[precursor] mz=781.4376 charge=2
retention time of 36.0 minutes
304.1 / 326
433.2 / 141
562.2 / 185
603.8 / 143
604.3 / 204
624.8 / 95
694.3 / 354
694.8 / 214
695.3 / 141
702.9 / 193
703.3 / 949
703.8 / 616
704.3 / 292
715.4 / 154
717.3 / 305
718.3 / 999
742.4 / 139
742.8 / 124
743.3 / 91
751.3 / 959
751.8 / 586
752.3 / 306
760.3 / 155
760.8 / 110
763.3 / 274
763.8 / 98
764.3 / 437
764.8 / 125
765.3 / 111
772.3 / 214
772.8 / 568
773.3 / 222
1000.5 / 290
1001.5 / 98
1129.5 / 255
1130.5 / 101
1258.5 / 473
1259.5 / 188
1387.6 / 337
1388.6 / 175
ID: (tmt)-RK(tmt)QEEEER [0.55] or (tmt)-QK(tmt)REEEER [0.35]
Interpreted peaks, taking the likeliest candidate: {"y2": 304.1, "y3": 433.2, "y4": 562.2, "b4": 1000.5, "b5": 1129.5, "b6": 1258.5, "b7": 1387.6, "b7^2": 694.3, "a2": 715.4, "precursor-18^2": 772.3, "b4 M+1": 1001.5, "b5 M+1": 1130.5, "b6 M+1": 1259.5, "b7 M+1": 1388.6}

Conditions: Species in the dataset: Homo sapiens and Bos taurus. The study maps C-terminal cyclic imide post-translational modifications in proteins and tests whether the E3 ligase adaptor cereblon recognises them as degrons. Proteomes of tissues (red blood cells, bovine lens) and human cell lines were profiled by TMT-labelled quantitative proteomics to see how cereblon regulates these modifications globally. Sample conditions: strain: MM.1S; material: cells. Cleavage enzyme: trypsin. Tandem mass spectra were obtained on Orbitrap Fusion Lumos by means of CID fragmentation. The fragment scans are low resolution (about ±0.5 m/z).